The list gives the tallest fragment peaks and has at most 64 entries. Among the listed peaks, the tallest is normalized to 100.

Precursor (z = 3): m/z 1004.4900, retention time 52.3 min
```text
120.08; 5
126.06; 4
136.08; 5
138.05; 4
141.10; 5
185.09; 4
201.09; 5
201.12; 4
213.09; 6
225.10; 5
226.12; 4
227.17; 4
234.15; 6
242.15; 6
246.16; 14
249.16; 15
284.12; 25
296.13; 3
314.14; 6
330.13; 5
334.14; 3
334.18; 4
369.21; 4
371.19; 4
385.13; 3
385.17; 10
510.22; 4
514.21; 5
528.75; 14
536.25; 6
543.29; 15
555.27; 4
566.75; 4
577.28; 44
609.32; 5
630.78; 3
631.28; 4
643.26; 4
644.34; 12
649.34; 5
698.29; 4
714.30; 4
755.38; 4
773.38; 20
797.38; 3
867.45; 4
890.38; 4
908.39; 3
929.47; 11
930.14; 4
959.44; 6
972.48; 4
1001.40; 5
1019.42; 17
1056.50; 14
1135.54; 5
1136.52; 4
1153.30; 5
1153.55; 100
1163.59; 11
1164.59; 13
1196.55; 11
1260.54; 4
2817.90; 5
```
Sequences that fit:
1. ETTAEEASAEIQLLAATEPPADETPAEAR - probable, 90%
Modifications: none; Precursor error: +7.5 ppm; Intensity explained: 65%; Bond coverage: 10 of 28; Taxon: Homo sapiens; Stretches of unproven order: E1-A9, I11-Q12, L13-E18, A21-D22, P25-E27, A28-R29
Assignments: y2 +AR at 246.16 | y5 +PAE at 543.29 | y6 +T at 644.34 | y7 +E at 773.38 | y9 +AD at 959.44 | y10 +P at 1056.50 | y10++ at 528.75 | y11 +P at 1153.55 | y11++ at 577.28 | b9 at 890.38 | b10 +E at 1019.42 | b12 +IQ at 1260.54 | y11-H2O at 1135.54 | y11-NH3 at 1136.52 | y17-H2O++ at 867.45 | b2-H2O at 213.09 | b3-H2O at 314.14 | b4-H2O at 385.17 | b5-H2O at 514.21 | b6-H2O at 643.26 | b7-H2O at 714.30 | b10-H2O at 1001.40 | internal AE at 201.09 | internal LL at 227.17 | internal IQ at 242.15 | internal PAD at 284.12 | internal AEE at 330.13 | internal PPADE at 510.22

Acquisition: The sample analysed here came from Homo sapiens. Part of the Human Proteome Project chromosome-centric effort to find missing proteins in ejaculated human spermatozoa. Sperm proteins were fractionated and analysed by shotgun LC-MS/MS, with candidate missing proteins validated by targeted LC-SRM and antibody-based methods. The sample: material: ejaculated spermatozoa. Digested with trypsin. MS/MS fragmentation: HCD.